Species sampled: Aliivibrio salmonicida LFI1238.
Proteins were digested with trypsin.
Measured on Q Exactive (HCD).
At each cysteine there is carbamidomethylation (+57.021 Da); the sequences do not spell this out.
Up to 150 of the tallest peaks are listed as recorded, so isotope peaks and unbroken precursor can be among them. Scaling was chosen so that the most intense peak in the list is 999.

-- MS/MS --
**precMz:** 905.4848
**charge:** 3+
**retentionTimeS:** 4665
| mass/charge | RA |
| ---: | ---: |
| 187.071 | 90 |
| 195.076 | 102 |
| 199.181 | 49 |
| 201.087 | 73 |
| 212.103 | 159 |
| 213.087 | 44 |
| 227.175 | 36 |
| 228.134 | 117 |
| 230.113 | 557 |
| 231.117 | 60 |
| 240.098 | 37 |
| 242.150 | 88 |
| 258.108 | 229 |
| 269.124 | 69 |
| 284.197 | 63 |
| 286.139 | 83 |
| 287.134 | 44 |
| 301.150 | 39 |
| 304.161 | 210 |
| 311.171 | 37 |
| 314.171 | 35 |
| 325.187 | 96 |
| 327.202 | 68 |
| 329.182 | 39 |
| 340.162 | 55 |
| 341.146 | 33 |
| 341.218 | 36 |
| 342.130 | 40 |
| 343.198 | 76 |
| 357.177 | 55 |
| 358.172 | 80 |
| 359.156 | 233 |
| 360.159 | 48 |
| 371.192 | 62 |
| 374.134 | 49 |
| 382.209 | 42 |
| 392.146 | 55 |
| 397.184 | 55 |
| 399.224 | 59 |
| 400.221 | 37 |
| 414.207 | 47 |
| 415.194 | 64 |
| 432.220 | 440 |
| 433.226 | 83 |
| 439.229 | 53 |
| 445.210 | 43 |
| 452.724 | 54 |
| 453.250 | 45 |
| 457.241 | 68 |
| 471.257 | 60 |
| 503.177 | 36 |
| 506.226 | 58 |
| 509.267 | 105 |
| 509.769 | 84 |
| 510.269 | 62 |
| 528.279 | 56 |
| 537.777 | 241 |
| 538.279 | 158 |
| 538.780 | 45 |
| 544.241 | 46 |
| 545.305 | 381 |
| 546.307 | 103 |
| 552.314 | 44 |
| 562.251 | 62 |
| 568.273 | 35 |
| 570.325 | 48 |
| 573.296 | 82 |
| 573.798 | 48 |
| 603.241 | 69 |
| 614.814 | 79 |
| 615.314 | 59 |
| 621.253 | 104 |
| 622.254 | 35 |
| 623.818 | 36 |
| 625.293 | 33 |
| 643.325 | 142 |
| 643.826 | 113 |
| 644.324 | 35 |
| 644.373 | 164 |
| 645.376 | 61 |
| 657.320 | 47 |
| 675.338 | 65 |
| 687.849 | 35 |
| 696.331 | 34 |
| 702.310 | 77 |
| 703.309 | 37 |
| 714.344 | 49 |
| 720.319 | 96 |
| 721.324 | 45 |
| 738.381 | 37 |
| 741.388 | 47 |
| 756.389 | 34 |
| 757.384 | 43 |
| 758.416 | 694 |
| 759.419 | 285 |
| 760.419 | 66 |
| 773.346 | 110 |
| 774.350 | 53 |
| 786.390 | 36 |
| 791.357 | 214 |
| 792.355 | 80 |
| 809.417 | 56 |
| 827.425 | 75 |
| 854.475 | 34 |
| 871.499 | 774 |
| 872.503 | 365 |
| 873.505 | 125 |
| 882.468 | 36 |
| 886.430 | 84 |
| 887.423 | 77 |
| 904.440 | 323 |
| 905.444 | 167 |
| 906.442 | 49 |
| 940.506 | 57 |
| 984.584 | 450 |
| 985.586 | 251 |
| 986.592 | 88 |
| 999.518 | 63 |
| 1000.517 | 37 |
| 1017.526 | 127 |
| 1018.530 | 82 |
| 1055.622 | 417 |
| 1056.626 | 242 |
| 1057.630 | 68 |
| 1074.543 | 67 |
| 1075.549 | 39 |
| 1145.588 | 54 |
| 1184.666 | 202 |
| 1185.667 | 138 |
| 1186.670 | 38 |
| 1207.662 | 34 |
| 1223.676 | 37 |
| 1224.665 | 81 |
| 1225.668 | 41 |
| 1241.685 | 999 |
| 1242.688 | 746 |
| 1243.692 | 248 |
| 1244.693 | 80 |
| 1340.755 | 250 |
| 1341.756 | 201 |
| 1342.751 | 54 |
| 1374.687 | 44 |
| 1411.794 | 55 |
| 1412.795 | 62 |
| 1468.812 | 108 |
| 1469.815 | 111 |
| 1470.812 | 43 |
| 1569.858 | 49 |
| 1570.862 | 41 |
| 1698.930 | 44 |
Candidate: TQEFDVAILGATGAVGEAIINVLQER
Match confidence: very high
Mods: none
Chemical formula: C119H196N32O40
Calculated monoisotopic mass: 2713.4287 Da
Precursor mass error: +1.4 ppm
Explained intensity: 78%
Species: Aliivibrio salmonicida
Identified fragments:
- 187.07: internal GE
- 199.18: internal IL-CO
- 201.09: internal EA
- 212.10: b2-H2O
- 213.09: b2-NH3
- 227.18: internal IL
- 228.13: internal IN
- 230.11: b2
- 231.12: b2 iso1
- 240.10: internal QE-H2O
- 242.15: internal LQ
- 258.11: internal QE
- 284.20: internal VAI
- 286.14: internal DVA
- 287.13: y2-NH3
- 301.15: internal ATGA
- 304.16: y2
- 314.17: internal EAI
- 327.20: internal INV
- 329.18: internal TGAV
- 341.15: b3-H2O
- 341.22: internal IIN
- 342.13: b3-NH3
- 343.20: internal LGAT
- 357.18: internal AVGE
- 359.16: b3
- 360.16: b3 iso1
- 371.19: internal LQE
- 374.13: internal EFD-H2O
- 392.15: internal EFD
- 399.22: internal DVAI
- 414.21: y3-H2O
- 415.19: y3-NH3
- 432.22: y3
- 433.23: y3 iso1
- 506.23: b4
- 528.28: y4-NH3
- 545.31: y4
- 546.31: y4 iso1
- 603.24: b5-H2O
- 621.25: b5
- 622.25: b5 iso1
- 644.37: y5
- 645.38: y5 iso1
- 702.31: b6-H2O
- 703.31: b6-H2O iso1
- 720.32: b6
- 721.32: b6 iso1
- 741.39: y6-NH3
- 758.42: y6
- 759.42: y6 iso1
- 760.42: y6 iso2
- 773.35: b7-H2O
- 774.35: b7-H2O iso1
- 791.36: b7
- 792.36: b7 iso1
- 854.48: y7-NH3
- 871.50: y7
- 872.50: y7 iso1
- 873.51: y7 iso2
- 886.43: b8-H2O
- 984.58: y8
- 985.59: y8 iso1
- 986.59: y8 iso2
- 999.52: b9-H2O
- 1000.52: b9-H2O iso1
- 1017.53: b9
- 1018.53: b9 iso1
- 1055.62: y9
- 1056.63: y9 iso1
- 1057.63: y9 iso2
- 1074.54: b10
- 1075.55: b10 iso1
- 1145.59: b11
- 1184.67: y10
- 1185.67: y10 iso1
- 1186.67: y10 iso2
- 1223.68: y11-H2O
- 1224.67: y11-NH3
- 1225.67: y11-NH3 iso1
- 1241.69: y11
- 1242.69: y11 iso1
- 1243.69: y11 iso2
- 1244.69: y11 iso3
- 1340.76: y12
- 1341.76: y12 iso1
- 1342.75: y12 iso2
- 1374.69: b14
- 1411.79: y13
- 1412.80: y13 iso1
- 1468.81: y14
- 1469.82: y14 iso1
- 1470.81: y14 iso2
- 1569.86: y15
- 1570.86: y15 iso1